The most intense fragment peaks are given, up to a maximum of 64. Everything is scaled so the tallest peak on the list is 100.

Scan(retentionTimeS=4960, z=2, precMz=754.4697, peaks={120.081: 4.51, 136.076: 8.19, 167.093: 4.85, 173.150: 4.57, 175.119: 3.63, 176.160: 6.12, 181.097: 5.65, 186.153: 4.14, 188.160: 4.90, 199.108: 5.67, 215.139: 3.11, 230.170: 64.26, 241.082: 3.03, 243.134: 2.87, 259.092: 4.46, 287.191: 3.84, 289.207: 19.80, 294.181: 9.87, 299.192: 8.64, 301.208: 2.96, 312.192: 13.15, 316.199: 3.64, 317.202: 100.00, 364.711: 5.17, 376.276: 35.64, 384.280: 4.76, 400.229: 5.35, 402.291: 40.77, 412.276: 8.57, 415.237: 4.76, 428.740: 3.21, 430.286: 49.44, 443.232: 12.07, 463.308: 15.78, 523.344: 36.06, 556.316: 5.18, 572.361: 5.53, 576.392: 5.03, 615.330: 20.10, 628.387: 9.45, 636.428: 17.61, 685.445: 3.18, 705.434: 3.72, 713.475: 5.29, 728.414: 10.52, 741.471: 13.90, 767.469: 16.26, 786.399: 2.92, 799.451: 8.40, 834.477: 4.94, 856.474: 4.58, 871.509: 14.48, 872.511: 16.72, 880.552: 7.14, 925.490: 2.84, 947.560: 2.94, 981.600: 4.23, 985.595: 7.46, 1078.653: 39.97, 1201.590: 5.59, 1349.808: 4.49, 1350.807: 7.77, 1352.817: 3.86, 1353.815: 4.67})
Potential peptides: {"[TMT6plex]-SIPTLMIFK[TMT6plex]": 0.99}
PTMs: a TMT 6/10/11-plex tag on the N-terminus and a TMT 6/10/11-plex tag on K9
Chemical formula: C66[13C]8H124N12[15N]2O16S
Share of listed intensity explained: 71%
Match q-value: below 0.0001
Organism: Synechococcus elongatus
Observed mass: 1506.925 Da
Residues whose order the peaks leave open: none
Ion assignments:
* 317.202 = b1
* 230.170 = intact tag
* 430.286 = b2
* 402.291 = a2
* 1078.653 = y7
* 523.344 = y2
* 376.276 = y1
* 289.207 = a1
* 636.428 = y3
* 872.511 = b6
* 767.469 = y4
* 741.471 = b5
* 312.192 = internal IPT
* 443.232 = internal PTLM
* 294.181 = internal IPT-H2O
* 628.387 = b4
* 412.276 = b2-H2O
* 985.595 = b7
* 880.552 = y5
* 199.108 = internal PT
* 181.097 = internal PT-H2O
* 713.475 = a5
* 556.316 = internal PTLMI
* 120.081 = immonium F
* 981.600 = y6
* 215.139 = internal TL
Looks chimeric with: [TMT6plex]-AAGADIAGSEELIEEISK[TMT6plex] [z=3] - y2 463.308, y3 576.392, b5 615.330, y4 705.434, b6 728.414, b7 799.451, y5 834.477, b8 856.474, y6 947.560, b11 1201.590

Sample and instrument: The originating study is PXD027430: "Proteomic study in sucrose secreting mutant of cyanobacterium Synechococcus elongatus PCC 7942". Species: Synechococcus elongatus PCC 7942 = FACHB-805. Proteomic analysis of a Synechococcus elongatus PCC 7942 strain engineered for inducible sucrose secretion, to see how sucrose export changes the proteome. Samples were TMT-labelled and pooled, so the single run holds several conditions mixed together. Conditions of this sample: strain: PCC 7942. Proteins were cut into peptides with trypsin. The measurements were made on Q Exactive HF.